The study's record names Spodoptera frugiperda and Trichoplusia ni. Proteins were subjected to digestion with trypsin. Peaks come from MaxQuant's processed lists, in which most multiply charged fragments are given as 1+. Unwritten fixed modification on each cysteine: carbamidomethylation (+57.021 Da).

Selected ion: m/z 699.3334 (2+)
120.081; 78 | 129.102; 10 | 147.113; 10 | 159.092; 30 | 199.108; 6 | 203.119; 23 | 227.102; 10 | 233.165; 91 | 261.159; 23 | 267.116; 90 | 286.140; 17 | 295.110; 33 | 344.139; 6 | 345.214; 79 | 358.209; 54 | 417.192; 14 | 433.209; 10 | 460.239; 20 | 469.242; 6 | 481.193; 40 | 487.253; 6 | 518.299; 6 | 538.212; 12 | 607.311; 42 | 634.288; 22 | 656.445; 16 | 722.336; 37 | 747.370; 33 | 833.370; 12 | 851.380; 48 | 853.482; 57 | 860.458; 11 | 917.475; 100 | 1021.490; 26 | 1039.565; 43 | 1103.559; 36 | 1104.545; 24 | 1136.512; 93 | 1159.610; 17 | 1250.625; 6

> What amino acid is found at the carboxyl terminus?
The residue is lysine (K).

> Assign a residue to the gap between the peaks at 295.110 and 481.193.
The separation is 186.083, consistent with tryptophan (W) at residue mass 186.079.

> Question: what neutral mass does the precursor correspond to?
From (m/z − 1.00728) × 2 we get 1396.652 Da.

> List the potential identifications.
{"M(+15.99)FWGLIM(+15.99)EPNK": "confident, 99%"}

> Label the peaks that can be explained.
- 120.081: imm(F)
- 129.102: y1-H2O
- 147.113: y1
- 159.092: imm(W)
- 199.108: int(EP-CO)
- 227.102: int(EP)
- 261.159: y2
- 267.116: a2
- 295.110: b2
- 358.209: y3
- 417.192: b3-CH4SO
- 469.242: y4-H2O
- 481.193: b3
- 487.253: y4
- 538.212: b4
- 634.288: y5
- 747.370: y6
- 853.482: y8-CH4SO
- 860.458: y7
- 917.475: y8
- 1039.565: y9-CH4SO
- 1103.559: y9
- 1250.625: y10

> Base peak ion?
m/z 917.475, ion y8, the last 8 residues (GLIMEPNK), charge 1+.